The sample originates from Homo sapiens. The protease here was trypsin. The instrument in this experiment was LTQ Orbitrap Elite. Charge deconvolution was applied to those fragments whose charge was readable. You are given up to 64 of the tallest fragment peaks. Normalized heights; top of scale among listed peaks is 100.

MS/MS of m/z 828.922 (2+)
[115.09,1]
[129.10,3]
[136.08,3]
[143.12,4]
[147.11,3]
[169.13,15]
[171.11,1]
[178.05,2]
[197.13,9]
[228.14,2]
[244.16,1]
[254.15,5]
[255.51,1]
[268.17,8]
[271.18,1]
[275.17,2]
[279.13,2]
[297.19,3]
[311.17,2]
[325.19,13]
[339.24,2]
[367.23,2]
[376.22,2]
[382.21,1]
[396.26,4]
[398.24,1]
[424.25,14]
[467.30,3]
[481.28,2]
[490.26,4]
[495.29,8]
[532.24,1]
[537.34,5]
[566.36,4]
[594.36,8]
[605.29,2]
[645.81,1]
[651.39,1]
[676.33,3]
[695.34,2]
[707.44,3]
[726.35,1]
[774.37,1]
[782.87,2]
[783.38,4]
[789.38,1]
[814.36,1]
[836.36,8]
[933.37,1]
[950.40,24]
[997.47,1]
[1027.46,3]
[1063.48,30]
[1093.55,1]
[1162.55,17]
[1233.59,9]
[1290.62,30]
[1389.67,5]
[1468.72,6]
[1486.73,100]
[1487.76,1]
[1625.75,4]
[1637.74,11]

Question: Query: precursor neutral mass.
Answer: Neutral mass: 1655.829 Da; formula: (m/z − 1.00728) × 2.

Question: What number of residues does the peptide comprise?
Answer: 17 residues long.

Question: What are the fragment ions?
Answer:
147.11 → y1
275.17 → y3
376.22 → y4
490.26 → y5
605.29 → y6
676.33 → y7
836.36 → y8
950.40 → y9
1063.48 → y10
532.24 → y10^2
1162.55 → y11
1233.59 → y12
1290.62 → y13
645.81 → y13^2
1389.67 → y14
695.34 → y14^2
1486.73 → y15
171.11 → b2
268.17 → b3
367.23 → b4
424.25 → b5
495.29 → b6
594.36 → b7
707.44 → b8
129.10 → y1-18
933.37 → y9-17
1468.72 → y15-18
143.12 → a2
339.24 → a4
396.26 → a5
467.30 → a6
566.36 → a7
169.13 → PV-28 internal
197.13 → PV internal
228.14 → IN internal
254.15 → PVG internal
325.19 → PVGA internal
398.24 → AVIN internal
537.34 → PVGAVI internal

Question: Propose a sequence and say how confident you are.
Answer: GLPVGAVINC(cam)ADNTGAK
Conf.: near certain, 99%

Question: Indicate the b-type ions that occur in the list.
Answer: b2, b3, b4, b5, b6, b7 and b8.